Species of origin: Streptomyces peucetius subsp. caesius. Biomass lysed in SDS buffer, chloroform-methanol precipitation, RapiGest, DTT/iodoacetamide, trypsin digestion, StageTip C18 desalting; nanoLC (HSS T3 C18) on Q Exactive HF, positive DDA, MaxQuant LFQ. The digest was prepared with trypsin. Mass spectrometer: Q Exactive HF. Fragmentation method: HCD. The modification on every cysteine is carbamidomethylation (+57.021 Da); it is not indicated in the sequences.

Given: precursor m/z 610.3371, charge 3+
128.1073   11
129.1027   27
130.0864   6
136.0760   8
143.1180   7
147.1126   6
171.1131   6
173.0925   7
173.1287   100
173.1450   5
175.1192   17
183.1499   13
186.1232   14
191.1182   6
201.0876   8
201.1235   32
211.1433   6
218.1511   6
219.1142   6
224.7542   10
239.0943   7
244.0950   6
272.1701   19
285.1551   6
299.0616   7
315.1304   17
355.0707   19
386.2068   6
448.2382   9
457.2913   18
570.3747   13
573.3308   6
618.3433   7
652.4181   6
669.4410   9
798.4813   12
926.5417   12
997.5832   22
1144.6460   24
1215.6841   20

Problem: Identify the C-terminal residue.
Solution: Arginine (R).

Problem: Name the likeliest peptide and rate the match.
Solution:
#1 TVAENVAFAQEVIGKPR: high, 99%

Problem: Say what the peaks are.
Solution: {"143.1180": "internal-VA-CO", "171.1131": "internal-VA", "173.0925": "internal-AE-CO", "173.1287": "a2", "175.1192": "y1", "186.1232": "internal-GK", "191.1182": "internal-AF-CO", "201.0876": "internal-AE", "201.1235": "b2", "219.1142": "internal-AF", "244.0950": "internal-EN", "272.1701": "y2", "285.1551": "internal-NVA", "315.1304": "internal-AEN", "457.2913": "y4", "570.3747": "y5", "652.4181": "y6-NH3", "669.4410": "y6", "798.4813": "y7", "926.5417": "y8", "997.5832": "y9", "1144.6460": "y10", "1215.6841": "y11"}

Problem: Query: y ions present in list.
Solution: y1, y2, y4, y5, y6, y7, y8, y9, y10 and y11.

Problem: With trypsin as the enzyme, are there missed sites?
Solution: None present.